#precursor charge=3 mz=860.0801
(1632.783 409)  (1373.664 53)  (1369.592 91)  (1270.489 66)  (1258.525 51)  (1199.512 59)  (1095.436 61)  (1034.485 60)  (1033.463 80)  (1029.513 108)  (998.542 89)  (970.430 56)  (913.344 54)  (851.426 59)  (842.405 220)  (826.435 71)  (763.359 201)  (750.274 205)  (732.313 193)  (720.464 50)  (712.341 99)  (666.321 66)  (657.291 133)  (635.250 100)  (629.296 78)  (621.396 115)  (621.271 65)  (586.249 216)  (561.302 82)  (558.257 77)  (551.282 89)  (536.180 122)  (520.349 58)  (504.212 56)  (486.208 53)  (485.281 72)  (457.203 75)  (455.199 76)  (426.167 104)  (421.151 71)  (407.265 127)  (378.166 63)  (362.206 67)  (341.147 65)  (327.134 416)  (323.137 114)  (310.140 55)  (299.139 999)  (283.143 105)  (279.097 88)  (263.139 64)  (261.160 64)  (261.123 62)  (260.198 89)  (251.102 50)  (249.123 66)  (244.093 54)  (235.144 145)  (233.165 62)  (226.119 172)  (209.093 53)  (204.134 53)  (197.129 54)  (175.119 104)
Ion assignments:
260.198 → y2+
407.265 → y3+
204.134 → y3++
520.349 → y4+
621.396 → y5+
720.464 → y6+
998.542 → y8+
1632.783 → y13+
327.134 → b2+
299.139 → a2+
362.206 → internal TLF
378.166 → internal VYD
421.151 → internal PYC(+57.02)
536.180 → internal PYC(+57.02)D
635.250 → internal PYC(+57.02)DV
750.274 → internal PYC(+57.02)DVD
Best match: YYVYDNKPYC(+57.02)DVDYVTLFLK
Certainty: 0.90
Mods: carbamidomethylation on C10 | Formula: C123H172N24O35S | Calculated mass: 2577.2138 Da | From protein: LIM zinc-binding domain-containing protein (g.4697, A0A1B6GWD4) | Protein positions: 53-72 | Residues the ladder does not order: V3-K7, P8-V12, D13-Y14, L19-K20

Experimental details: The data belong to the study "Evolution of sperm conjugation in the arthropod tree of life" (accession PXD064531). Protease used: trypsin. The instrument was Orbitrap Fusion Lumos.